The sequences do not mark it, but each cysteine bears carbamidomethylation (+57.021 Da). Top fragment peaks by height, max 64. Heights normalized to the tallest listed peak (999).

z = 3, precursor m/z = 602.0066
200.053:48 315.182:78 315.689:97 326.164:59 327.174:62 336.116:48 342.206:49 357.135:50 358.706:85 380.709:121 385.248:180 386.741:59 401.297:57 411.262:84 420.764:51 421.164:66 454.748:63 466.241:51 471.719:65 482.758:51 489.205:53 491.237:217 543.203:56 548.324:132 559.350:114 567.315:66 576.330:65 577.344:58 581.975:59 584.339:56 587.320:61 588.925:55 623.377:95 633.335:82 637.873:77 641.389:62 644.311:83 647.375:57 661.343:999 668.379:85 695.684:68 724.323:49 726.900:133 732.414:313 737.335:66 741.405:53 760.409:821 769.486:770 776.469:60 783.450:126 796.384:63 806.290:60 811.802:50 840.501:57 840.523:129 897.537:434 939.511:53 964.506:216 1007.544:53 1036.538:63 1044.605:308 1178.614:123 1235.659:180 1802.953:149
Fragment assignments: 380.709 b8++, 385.248 y7++, 420.764 y8++, 482.758 b10++, 491.237 b5+, 559.350 y5+, 623.377 int. PIDLIA, 644.311 b7-NH3+, 661.343 b7+, 732.414 a8+, 760.409 b8+, 769.486 y7+, 840.523 y8+, 897.537 y9+, 964.506 b10+, 1044.605 y10+
Putative peptide: RGGGYIGVFGAPIDLIAK, probability 90%
Modifications: none; Precursor mass error: -3.5 ppm; Matched intensity: 59%; Bonds covered: 7 of 17; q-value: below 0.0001; Precursor neutral mass: 1802.998 Da; Order not fixed by the main ion series: R1-Y5, I6-G7, P12-I13, D14-K18

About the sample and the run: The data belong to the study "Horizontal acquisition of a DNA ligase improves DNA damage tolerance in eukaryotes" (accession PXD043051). Species sampled: Adineta vaga. Sample conditions: material: whole animal soluble protein extract. Digest: trypsin. The experiment used timsTOF Pro as its mass spectrometer.